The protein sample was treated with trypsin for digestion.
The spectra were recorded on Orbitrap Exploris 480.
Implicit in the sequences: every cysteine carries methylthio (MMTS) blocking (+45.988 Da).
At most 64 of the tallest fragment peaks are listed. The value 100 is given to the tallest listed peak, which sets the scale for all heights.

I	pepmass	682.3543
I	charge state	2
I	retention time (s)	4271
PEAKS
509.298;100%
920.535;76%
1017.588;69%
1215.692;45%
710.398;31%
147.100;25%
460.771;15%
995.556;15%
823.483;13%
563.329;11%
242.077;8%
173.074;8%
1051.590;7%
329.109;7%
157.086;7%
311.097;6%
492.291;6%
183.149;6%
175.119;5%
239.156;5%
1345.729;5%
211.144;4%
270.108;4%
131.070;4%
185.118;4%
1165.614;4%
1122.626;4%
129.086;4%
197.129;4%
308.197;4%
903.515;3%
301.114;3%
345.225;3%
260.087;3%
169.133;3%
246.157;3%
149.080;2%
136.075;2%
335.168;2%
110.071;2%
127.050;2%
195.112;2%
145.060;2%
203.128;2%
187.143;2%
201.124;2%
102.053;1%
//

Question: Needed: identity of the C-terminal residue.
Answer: That is arginine (R).

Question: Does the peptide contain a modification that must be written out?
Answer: No, nothing to report.

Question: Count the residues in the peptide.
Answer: The peptide is 13 residues long.

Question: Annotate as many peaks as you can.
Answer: y1+ at 175.119, y2+ at 246.157, y3+ at 345.225, y4+ at 492.291, y5+ at 563.329, y6+ at 710.398, y7+ at 823.483, y8+ at 920.535, y8++ at 460.771, y9+ at 1017.588, y9++ at 509.298, b3+ at 260.087, y8-NH3+ at 903.515, b3-H2O+ at 242.077, b4-H2O+ at 329.109, a2+ at 145.060, int(PI-CO) at 183.149, int(PP) at 195.112, int(PI) at 211.144, int(PPI) at 308.197

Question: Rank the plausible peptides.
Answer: GDSSPPIFAFVAR (0.98)

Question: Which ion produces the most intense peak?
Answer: The signal at m/z 509.298 corresponds to y9++, namely the last 9 residues (PPIFAFVAR), charge 2+.